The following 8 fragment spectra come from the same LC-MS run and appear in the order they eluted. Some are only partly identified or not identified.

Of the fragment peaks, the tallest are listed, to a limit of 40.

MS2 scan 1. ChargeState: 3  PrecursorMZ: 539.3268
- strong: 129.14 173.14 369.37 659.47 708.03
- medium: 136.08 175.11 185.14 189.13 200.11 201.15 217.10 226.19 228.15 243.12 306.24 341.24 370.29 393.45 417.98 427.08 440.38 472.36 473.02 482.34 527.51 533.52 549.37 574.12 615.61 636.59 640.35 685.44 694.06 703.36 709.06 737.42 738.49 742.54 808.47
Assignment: NLNKPIKAPSALPPR
Conf.: high, 99%
Lower-ranked matches: none
Theoretical neutral mass: 1614.9570 Da | Mass error: +1.0 ppm
Peak annotations:
175.11  y1 +R
185.14  y3^2 +PP
482.34  y4 +L
640.35  y6 +SA
737.42  y7 +P
369.37  y7^2
574.12  y11^2
228.15  b2 +NL
440.38  b8^2
549.37  b5-H2O
200.11  a2
808.47  y8 or b7
533.52  prec-H2O^3

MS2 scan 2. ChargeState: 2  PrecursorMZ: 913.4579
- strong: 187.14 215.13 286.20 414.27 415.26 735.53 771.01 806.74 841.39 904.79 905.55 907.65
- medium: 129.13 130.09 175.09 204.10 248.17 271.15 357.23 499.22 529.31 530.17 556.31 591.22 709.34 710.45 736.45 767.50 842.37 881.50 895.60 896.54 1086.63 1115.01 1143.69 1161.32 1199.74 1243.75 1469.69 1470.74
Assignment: TLAAPETLDHWNTQTK
Conf.: fairly high, 90%
Lower-ranked matches: none
Theoretical neutral mass: 1824.9006 Da | Mass error: +0.3 ppm
Peak annotations:
248.17  y2 +TK
591.22  y5 +NTQ
1243.75  y10
1469.69  y12 +PE
735.53  y12^2
771.01  y13^2 +A
806.74  y14^2 +A
215.13  b2 +TL
286.20  b3 +A
357.23  b4 +A
129.13  y1-H2O
187.14  a2
904.79  prec-H2O^2
1470.74  y12 13C

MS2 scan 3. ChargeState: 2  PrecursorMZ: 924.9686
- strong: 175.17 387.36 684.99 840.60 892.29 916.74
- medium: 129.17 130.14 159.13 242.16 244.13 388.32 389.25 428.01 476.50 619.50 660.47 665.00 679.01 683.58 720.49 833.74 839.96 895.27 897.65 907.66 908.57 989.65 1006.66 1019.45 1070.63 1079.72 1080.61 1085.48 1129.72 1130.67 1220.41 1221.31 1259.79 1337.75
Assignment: LAGIEERCKEMAELTR
Conf.: fairly high, 90%
Lower-ranked matches: none
Theoretical neutral mass: 1847.9234 Da | Mass error: -0.4 ppm
Peak annotations:
175.17  y1 +R
389.25  y3 +LT
720.49  y6 +MAE
1080.61  y9 +CKE
683.58  y11^2 +ER
242.16  b3 +LAG
1129.72  b10

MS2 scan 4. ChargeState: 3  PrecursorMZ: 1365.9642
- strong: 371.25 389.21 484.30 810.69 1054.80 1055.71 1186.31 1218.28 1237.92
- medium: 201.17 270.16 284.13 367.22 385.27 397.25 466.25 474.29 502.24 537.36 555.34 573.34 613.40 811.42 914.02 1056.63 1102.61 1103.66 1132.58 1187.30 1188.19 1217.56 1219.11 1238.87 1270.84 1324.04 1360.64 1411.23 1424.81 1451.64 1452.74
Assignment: STVTLAGDSEAEDCAGDWRADVGAVPEGSFPSTYKEHLK
Conf.: low, 60%
Lower-ranked matches: none
Peak annotations:
397.25  y3 +HLK
1102.61  y9
810.69  y14^2
1237.92  y22^2
1324.04  y24^2 +GD
389.21  b4
502.24  b5 +L
573.34  b6 +A
270.16  b3-H2O
371.25  b4-H2O
484.30  b5-H2O
555.34  b6-H2O
474.29  a5
1103.66  y9 13C

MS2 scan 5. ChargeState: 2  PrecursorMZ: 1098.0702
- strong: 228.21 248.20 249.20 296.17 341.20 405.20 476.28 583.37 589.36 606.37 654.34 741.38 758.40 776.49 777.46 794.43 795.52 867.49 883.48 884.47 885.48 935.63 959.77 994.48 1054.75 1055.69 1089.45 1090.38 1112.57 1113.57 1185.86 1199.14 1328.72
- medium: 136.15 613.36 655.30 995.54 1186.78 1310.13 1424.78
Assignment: LNLIGDKLQWFHSHLDMK
Conf.: fairly high, 90%
Lower-ranked matches: none
Theoretical neutral mass: 2194.1357 Da | Mass error: -4.5 ppm
Peak annotations:
228.21  b2 +LN
341.20  b3 +L
959.77  b16^2
867.49  y7 or b8
1328.72  y10 or b11
1089.45  prec-H2O^2

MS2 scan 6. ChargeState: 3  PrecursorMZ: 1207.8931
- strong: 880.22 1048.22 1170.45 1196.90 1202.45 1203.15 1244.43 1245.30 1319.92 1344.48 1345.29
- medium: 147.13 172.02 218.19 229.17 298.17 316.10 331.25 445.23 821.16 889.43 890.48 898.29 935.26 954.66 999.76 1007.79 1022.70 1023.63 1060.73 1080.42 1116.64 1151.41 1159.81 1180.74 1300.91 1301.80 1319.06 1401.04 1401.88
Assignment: NGGSFEDDLSLGAEANHLHEPDAQVENCNNILAK
Conf.: fairly high, 90%
Lower-ranked matches: none
Theoretical neutral mass: 3620.6438 Da | Mass error: +3.8 ppm
Peak annotations:
147.13  y1 +K
218.19  y2 +A
331.25  y3 +L
889.43  y8
898.29  y16^2
954.66  y17^2 +L
1080.42  y19^2 +NH
1244.43  y23^2
1300.91  y24^2 +L
1344.48  y25^2 +S
1401.04  y26^2 +L
172.02  b2 +NG
229.17  b3 +G
316.10  b4 +S
935.26  b9
298.17  b4-H2O
445.23  b5-H2O or y8^2

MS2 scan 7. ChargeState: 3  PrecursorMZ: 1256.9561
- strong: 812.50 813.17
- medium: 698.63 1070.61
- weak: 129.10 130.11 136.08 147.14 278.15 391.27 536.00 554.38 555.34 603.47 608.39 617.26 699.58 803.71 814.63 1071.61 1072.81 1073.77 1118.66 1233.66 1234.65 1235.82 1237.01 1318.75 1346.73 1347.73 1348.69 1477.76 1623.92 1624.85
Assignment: DLGLAWILWFHVSSDQHHLGGLLCRTPHCTEVQ
Conf.: low, 50%
Lower-ranked matches: GFVAFQAAINAGIIEM(ox)ITNHSVMEELMSVIGSNMK - very low, 5%
The evidence is split between these peptides.
Peak annotations, taking the likeliest candidate:
147.14  y1 +Q
813.17  y7
1070.61  y9 +RT
129.10  y1-H2O
698.63  y6-H2O
699.58  y6-H2O 13C
1071.61  y9 13C

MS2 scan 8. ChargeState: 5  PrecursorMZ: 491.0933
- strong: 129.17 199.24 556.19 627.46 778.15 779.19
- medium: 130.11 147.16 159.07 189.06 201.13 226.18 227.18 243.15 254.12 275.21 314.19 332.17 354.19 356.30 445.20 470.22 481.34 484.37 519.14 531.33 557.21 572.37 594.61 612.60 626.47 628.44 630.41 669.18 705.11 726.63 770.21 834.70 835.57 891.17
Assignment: ASLENGVLLCDLINKLKPGVVKK
Conf.: high, 99%
Lower-ranked matches: none
Theoretical neutral mass: 2450.4295 Da | Mass error: +0.3 ppm
Peak annotations:
147.16  y1 +K
275.21  y2 +K
627.46  y6
556.19  y10^2
612.60  y11^2 +I
669.18  y12^2 +L
778.15  y14^2 +CD
519.14  y14^3
834.70  y15^2 +L
891.17  y16^2 +L
594.61  y16^3
159.07  b2 +AS
572.37  b6
129.17  y1-H2O
356.30  y3-H2O
254.12  b3-H2O
726.63  y13^2 or b21^3
628.44  y6 13C

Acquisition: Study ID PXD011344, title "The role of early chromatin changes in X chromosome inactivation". Sample source (organism): Mus musculus. Sample details: strain: TX1072 female embryonic stem cell line or derived clone; material: embryonic stem cell nuclear extract; extract: anti-FLAG immunoprecipitation, on-bead digest. The enzyme used for digestion was trypsin. Tandem mass spectra were obtained on Orbitrap Fusion by means of HCD fragmentation. Low-resolution MS/MS; allow 0.5 m/z on fragment masses.